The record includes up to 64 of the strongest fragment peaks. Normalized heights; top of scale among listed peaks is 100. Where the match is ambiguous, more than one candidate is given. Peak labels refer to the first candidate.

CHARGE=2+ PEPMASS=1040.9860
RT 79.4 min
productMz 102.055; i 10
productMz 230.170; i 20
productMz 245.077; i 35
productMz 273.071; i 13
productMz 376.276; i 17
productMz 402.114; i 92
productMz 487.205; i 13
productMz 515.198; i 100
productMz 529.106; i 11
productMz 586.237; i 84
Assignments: 376.276: y1 +K[+229.1629] | 273.071: b2 +[+42.0106]-DD | 402.114: b3 +E | 515.198: b4 +I | 586.237: b5 +A | 245.077: a2 | 487.205: a4 | 102.055: immonium E | 230.170: tag ion
Rank 1: [+42.0106]-DDEIAALVVDNGSGM[+15.9949]C[+57.0215]K[+229.1629] (probable)
Formula: C82[13C]4H142N21[15N]O33S2
Calculated monoisotopic mass: 2079.9656 Da
Bonds covered: 5 of 16
Protein's organism: Danio rerio
Order not fixed by the main ion series: D1-D2, A6-C16

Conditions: The sample was taken from Danio rerio. Digestion of the proteins employed trypsin. Analysis was carried out on Q Exactive.